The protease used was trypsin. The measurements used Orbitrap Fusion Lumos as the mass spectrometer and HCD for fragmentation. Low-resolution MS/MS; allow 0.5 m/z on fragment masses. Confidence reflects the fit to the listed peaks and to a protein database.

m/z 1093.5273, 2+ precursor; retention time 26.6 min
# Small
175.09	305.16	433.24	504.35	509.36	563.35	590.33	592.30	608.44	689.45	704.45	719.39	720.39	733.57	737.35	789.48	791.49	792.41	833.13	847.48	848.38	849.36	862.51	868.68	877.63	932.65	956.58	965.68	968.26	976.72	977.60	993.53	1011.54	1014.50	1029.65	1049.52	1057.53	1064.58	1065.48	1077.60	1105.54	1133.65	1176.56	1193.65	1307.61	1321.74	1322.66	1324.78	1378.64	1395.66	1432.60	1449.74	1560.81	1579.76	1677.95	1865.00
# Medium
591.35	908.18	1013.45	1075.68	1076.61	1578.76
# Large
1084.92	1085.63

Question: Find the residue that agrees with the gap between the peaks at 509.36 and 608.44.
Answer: The separation is 99.08, consistent with valine (V) at residue mass 99.07.

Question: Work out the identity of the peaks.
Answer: 305.16: y3+; 433.24: y4+; 504.35: y5+; 704.45: y7+; 791.49: y8+; 862.51: y9+; 1064.58: y11+; 1193.65: y12+; 1321.74: y13+; 1449.74: y14+; 1578.76: y15+; 1677.95: y16+; 908.18: y17++; 1029.65: y19++; 509.36: b4+; 608.44: b5+; 737.35: b6+; 1324.78: b11+; 1395.66: b12+; 1560.81: y15-H2O+; 956.58: y18-H2O++; 590.33: b5-H2O+; 719.39: b6-H2O+; 720.39: b6-NH3+; 847.48: b7-H2O+; 848.38: b7-NH3+; 1105.54: b9-NH3+; 1307.61: b11-NH3+; 1378.64: b12-NH3+; 1865.00: b17-NH3+; 591.35: y6+ or b5-NH3+; 993.53: b8+ or y10+; 1084.92: prec-H2O++; 792.41: y8+ isotope; 1065.48: y11+ isotope; 1322.66: y13+ isotope; 1579.76: y15+ isotope

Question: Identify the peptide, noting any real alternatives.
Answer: QKDHVEQQEAMASLSAQASK (0.99)

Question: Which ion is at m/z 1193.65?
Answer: m/z 1193.65 corresponds to y12+, i.e. the last 12 residues (EAMASLSAQASK), charge 1+.

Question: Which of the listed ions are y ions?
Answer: y3, y4, y5, y7, y8, y9, y11, y12, y13, y14, y15, y16, y17 and y19.

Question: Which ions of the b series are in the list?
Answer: b4, b5, b6, b11 and b12.

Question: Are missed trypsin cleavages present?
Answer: 1 (after K2).